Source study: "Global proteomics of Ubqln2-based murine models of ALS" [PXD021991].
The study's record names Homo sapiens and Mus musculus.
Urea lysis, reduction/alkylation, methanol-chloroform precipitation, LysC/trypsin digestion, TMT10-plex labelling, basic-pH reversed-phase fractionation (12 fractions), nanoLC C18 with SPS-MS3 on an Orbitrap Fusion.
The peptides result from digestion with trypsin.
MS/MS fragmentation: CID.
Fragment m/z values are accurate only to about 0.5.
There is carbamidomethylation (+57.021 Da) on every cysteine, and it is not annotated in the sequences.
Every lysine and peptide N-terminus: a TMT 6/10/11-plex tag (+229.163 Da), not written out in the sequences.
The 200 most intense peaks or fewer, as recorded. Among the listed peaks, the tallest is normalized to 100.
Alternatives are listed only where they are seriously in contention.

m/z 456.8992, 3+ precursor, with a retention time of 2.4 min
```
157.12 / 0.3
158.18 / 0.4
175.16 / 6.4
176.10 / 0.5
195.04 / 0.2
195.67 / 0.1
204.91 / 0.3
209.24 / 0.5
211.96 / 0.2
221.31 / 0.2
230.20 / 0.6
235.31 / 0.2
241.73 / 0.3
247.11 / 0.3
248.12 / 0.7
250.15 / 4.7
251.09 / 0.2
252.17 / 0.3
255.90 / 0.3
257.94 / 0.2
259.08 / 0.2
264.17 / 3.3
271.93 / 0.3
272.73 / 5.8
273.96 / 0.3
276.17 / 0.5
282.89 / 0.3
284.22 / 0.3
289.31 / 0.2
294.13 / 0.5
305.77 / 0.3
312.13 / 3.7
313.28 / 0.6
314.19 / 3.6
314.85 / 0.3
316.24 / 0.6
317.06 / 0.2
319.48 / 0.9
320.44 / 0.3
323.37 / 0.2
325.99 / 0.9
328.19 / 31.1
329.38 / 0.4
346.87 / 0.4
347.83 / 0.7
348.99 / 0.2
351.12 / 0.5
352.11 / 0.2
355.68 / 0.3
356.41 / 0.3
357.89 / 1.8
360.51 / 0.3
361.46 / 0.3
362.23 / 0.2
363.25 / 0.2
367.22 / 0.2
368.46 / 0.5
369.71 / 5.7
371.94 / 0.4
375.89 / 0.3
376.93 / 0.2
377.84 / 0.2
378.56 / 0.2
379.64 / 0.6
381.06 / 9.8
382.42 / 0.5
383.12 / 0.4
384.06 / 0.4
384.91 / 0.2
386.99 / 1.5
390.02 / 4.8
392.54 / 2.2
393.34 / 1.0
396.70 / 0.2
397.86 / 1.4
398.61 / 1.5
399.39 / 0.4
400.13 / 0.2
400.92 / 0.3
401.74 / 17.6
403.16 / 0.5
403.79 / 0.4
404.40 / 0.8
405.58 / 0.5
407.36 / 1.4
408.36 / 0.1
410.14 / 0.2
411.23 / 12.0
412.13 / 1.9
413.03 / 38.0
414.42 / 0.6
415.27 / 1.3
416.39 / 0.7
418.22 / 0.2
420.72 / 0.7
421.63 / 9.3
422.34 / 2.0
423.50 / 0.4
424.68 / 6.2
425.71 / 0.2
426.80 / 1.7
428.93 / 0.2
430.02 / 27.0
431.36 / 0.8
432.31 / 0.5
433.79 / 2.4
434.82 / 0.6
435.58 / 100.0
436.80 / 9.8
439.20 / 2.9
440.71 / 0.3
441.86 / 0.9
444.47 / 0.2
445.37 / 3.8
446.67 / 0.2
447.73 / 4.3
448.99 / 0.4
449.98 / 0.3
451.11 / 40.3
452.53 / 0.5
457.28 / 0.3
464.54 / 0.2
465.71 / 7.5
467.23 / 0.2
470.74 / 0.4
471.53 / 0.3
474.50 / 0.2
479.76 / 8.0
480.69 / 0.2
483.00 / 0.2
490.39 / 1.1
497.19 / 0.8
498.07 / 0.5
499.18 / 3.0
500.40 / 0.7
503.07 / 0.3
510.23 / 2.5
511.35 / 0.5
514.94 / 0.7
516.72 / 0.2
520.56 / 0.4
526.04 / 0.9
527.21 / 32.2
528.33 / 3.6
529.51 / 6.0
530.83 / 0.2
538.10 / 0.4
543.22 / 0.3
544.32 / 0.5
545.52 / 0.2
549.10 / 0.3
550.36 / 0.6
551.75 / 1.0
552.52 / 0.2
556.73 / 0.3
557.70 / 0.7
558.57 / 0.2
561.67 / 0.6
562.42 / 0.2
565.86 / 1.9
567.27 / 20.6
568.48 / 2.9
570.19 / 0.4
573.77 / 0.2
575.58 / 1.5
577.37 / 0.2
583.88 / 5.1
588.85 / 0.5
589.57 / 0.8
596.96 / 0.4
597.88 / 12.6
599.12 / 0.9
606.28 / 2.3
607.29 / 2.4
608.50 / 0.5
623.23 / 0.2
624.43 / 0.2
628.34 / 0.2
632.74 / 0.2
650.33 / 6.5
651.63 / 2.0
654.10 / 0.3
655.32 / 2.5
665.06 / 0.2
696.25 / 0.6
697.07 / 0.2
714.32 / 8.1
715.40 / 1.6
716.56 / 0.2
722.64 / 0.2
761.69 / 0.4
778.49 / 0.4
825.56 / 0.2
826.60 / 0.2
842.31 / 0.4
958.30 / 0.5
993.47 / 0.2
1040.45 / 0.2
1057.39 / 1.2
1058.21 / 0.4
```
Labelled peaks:
175.16	y1 +R
312.13	y2 +H
411.23	y3 +V
510.23	y4 +V
567.27	y5 +G
714.32	y6 +M[Oxidation]
390.02	b1 +C
527.21	b2 +H
264.17	b2 2+
655.32	b3 +Q
328.19	b3 2+
401.74	b4 2+ +M[Oxidation]
430.02	b5 2+ +G
479.76	b6 2+ +V
529.51	b7 2+ +V
597.88	b8 2+ +H
499.18	a2
451.11	p-H2O 3+
412.13	y3 iso1
511.35	y4 iso1
528.33	b2 iso1
715.40	y6 iso1
Peptide: CHQM[Oxidation]GVVHR, 99%
Modified residues: oxidation on M4
Chemical formula: C53[13C]4H94N19[15N]O15S2
Calculated mass: 1367.6753 Da
Precursor mass error: +0.3 ppm
Intensity explained: 45%
Backbone bonds with an ion: 8 of 8
Neutral mass: 1367.676 Da